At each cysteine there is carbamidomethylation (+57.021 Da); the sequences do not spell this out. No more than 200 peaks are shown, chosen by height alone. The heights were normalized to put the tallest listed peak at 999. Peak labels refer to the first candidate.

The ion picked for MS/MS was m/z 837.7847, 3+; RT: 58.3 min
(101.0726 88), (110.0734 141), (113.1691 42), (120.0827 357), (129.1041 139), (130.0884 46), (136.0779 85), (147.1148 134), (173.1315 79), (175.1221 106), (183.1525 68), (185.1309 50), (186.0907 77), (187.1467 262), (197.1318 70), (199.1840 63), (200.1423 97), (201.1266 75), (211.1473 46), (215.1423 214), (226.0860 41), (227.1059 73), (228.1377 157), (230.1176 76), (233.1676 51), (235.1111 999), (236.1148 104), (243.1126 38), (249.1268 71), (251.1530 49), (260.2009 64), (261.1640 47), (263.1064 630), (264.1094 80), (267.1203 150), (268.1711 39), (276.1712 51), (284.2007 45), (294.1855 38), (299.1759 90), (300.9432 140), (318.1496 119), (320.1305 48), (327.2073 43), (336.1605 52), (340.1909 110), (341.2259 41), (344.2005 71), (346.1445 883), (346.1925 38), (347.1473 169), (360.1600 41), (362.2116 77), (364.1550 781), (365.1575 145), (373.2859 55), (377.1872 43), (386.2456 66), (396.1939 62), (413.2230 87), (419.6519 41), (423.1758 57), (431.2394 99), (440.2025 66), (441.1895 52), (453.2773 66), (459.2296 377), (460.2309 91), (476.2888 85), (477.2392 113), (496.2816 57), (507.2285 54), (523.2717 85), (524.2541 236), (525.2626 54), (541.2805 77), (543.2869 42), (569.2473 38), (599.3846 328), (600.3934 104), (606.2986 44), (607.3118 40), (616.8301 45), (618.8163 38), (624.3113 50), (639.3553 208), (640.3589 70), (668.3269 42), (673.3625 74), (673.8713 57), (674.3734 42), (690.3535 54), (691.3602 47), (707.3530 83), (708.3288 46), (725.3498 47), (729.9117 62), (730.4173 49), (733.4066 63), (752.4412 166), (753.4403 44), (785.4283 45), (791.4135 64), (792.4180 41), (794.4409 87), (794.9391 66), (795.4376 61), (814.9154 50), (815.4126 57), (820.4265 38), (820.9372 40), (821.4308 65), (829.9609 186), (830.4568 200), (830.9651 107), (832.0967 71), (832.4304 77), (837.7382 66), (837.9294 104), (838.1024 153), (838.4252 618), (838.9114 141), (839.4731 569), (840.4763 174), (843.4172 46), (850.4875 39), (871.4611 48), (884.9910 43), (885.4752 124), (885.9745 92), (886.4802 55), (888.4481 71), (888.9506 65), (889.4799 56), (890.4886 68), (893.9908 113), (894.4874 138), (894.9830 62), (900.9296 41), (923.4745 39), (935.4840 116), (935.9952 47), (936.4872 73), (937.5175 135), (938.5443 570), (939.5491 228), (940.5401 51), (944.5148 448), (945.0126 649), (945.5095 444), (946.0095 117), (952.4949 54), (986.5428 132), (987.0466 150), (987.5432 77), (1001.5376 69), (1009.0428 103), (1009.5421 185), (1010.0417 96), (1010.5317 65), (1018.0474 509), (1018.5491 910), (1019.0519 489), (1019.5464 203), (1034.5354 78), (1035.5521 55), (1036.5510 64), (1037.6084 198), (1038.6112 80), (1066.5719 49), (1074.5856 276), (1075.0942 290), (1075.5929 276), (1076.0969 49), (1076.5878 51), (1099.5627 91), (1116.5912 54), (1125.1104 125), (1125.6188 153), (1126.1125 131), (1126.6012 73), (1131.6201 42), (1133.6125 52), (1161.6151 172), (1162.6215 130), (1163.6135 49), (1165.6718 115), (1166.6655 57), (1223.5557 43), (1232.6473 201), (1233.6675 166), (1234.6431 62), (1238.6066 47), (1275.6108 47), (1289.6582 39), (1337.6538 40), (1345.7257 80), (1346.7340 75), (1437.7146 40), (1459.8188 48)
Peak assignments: 147.11 (y1 +K), 260.20 (y2 +I), 373.29 (y3 +I), 187.15 (y3 2+), 599.38 (y5 +PE), 850.49 (y7 +NH), 937.52 (y8 +S), 1074.59 (y9 +H), 1161.62 (y10 +S), 1232.65 (y11 +A), 616.83 (y11 2+), 1345.73 (y12 +L), 673.36 (y12 2+), 729.91 (y13 2+ +L), 794.44 (y14 2+ +E), 829.96 (y15 2+ +A), 893.99 (y16 2+ +Q), 944.51 (y17 2+ +T), 1018.05 (y18 2+ +F), 1125.11 (y20 2+ +TL), 263.11 (b2 +DF), 364.16 (b3 +T), 477.24 (b4 +L), 624.31 (b5 +F), 725.35 (b6 +T), 888.45 (b16 2+), 129.10 (y1-H2O), 130.09 (y1-NH3), 785.43 (y14-H2O 2+), 821.43 (y15-NH3 2+), 884.99 (y16-H2O 2+), 885.48 (y16-NH3 2+), 1009.04 (y18-H2O 2+), 1009.54 (y18-NH3 2+), 1116.59 (y20-NH3 2+), 346.14 (b3-H2O), 459.23 (b4-H2O), 606.30 (b5-H2O), 707.35 (b6-H2O), 235.11 (a2), 336.16 (a3), 832.10 (precursor-NH3 3+), 185.13 (LA internal), 197.13 (TL-H2O internal), 215.14 (TL internal), 227.11 (PE internal), 230.12 (TQ internal), 233.17 (LF-CO internal), 249.13 (FT internal), 261.16 (LF internal), 340.19 (PEI internal), 344.20 (FTL-H2O internal), 362.21 (FTL internal), 377.19 (FTQ internal), 453.28 (PEII internal), 101.07 (Q immonium), 110.07 (H immonium), 120.08 (F immonium), 236.11 (a2 iso1), 264.11 (b2 iso1), 347.15 (b3-H2O iso1), 365.16 (b3 iso1), 460.23 (b4-H2O iso1), 600.39 (y5 iso1), 730.42 (y13 2+ iso1), 794.94 (y14 2+ iso1), 795.44 (y14 2+ iso2), 830.46 (y15 2+ iso1), 830.97 (y15 2+ iso2), 832.43 (precursor-NH3 3+ iso1), 885.97 (y16-NH3 2+ iso1), 886.48 (y16-NH3 2+ iso2), 888.95 (b16 2+ iso1), 894.49 (y16 2+ iso1), 894.98 (y16 2+ iso2), 945.01 (y17 2+ iso1), 945.51 (y17 2+ iso2), 946.01 (y17 2+ iso3), 1010.04 (y18-NH3 2+ iso1), 1018.55 (y18 2+ iso1), 1019.05 (y18 2+ iso2), 1019.55 (y18 2+ iso3), 1075.59 (y9 iso1), 1076.59 (y9 iso2), 1125.62 (y20 2+ iso1), 1126.11 (y20 2+ iso2), 1162.62 (y10 iso1), 1346.73 (y12 iso1)
Best candidate: DFTLFTQAELLASHSNHPEIIK (confidence 0.90)
Modifications: none
Calculated monoisotopic mass: 2510.2805 Da
Backbone bonds with an ion: 19 of 21
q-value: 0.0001
Protein match: Cupin (BTBSAS_40007, A0A1D2K3K9)
Protein's organism: Brochothrix thermosphacta
Order taken from the database: D1-F2, P18-E19

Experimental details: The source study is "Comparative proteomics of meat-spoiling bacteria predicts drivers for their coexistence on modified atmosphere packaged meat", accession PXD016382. Sample details: material: bacterial cells; medium: meat simulation medium; time: exponential growth phase. Proteins were cut into peptides with trypsin. Fragmentation: HCD; instrument: Q Exactive HF-X.